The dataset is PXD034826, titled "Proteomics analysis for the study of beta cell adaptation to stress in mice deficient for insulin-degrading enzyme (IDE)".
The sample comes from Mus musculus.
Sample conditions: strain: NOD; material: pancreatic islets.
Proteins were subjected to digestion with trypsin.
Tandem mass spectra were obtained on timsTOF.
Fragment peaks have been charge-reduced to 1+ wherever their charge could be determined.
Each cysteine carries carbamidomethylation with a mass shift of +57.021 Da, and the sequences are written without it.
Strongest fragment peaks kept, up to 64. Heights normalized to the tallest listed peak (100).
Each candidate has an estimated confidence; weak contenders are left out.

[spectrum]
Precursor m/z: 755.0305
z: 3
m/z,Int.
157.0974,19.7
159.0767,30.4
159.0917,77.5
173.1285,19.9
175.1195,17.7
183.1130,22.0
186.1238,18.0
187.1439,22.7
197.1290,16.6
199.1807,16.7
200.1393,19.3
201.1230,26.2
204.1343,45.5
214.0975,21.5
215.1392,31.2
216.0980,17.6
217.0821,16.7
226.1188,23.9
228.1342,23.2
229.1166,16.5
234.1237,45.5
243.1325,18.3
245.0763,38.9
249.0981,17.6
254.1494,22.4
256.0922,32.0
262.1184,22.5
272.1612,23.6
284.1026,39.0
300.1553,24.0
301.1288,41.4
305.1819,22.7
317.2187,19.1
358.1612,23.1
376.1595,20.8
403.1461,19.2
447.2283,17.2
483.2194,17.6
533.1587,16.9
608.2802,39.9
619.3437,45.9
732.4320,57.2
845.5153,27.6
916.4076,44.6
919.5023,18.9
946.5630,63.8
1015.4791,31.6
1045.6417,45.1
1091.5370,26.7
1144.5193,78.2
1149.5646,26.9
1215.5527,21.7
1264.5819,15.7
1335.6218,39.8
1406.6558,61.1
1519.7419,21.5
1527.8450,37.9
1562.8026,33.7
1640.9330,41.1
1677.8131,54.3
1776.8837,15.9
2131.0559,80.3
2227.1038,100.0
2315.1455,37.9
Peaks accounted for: 159.0917 -> Imm-W; 1406.6558 -> y13; 1677.8131 -> y16; 301.1288 -> b2; 1335.6218 -> y12; 284.1026 -> b2-17; 1149.5646 -> y10; 300.1553 -> int. GIE; 272.1612 -> y5^2; 1519.7419 -> y14; 919.5023 -> y8; 1776.8837 -> y17; 1264.5819 -> y11
Top candidate: WNWVGTIAADDDYGRPGIEK 0.99
PTMs: none | Formula: C102H147N27O32 | Theoretical neutral mass: 2262.0705 Da | Intensity explained: 22% | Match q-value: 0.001 | From protein: Extracellular calcium-sensing receptor (Casr, Q9QY96) | Location: 206-225 | Measured neutral mass: 2262.070 Da | Order taken from the database: W1-N2, G5-T6, Y13-R15, P16-K20